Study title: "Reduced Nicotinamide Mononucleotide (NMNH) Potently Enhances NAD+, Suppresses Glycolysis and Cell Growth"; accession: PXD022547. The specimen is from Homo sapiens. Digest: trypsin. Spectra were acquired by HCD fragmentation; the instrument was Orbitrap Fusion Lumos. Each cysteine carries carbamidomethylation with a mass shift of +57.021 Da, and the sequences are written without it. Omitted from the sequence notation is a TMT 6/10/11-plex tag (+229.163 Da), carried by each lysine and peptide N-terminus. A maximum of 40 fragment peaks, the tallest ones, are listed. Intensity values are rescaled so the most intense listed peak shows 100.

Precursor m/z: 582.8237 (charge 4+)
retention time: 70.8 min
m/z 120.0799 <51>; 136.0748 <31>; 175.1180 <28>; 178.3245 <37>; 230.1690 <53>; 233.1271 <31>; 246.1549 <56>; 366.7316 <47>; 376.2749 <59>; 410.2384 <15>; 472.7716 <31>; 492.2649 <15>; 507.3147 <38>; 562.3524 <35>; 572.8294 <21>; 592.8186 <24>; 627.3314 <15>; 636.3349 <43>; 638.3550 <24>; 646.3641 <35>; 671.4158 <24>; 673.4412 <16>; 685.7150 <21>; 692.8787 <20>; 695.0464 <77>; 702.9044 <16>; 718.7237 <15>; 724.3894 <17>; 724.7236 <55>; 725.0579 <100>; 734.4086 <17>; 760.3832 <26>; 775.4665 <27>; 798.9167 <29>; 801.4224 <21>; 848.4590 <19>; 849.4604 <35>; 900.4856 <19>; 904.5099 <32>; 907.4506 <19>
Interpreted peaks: y1 +R 175.1180, y2 +A 246.1549, y4²⁺ +KE 366.7316, y6²⁺ +PD 472.7716, y8²⁺ +SL 572.8294, y9²⁺ +F 646.3641, y10²⁺ +L 702.9044, b2 +FD 492.2649, b7²⁺ 592.8186, b8²⁺ +S 636.3349, b9²⁺ +L 692.8787, b11²⁺ +PD 798.9167, b13³⁺ +KE 695.0464, b14³⁺ +A 718.7237, b4-NH3 760.3832, b5-NH3 907.4506, b8-H2O²⁺ 627.3314, imm F 120.0799, whole tag 230.1690
Peptide matches:
  FDREFLFSLPDKEAR | 0.99
Modifications: only the fixed ones
Calculated mass: 2327.2680 Da
Protein match: ATPase family AAA domain-containing protein 2 (ATAD2, Q6PL18)
Position in protein: 590-604
Protein's organism: Homo sapiens
Precursor neutral mass: 2327.266 Da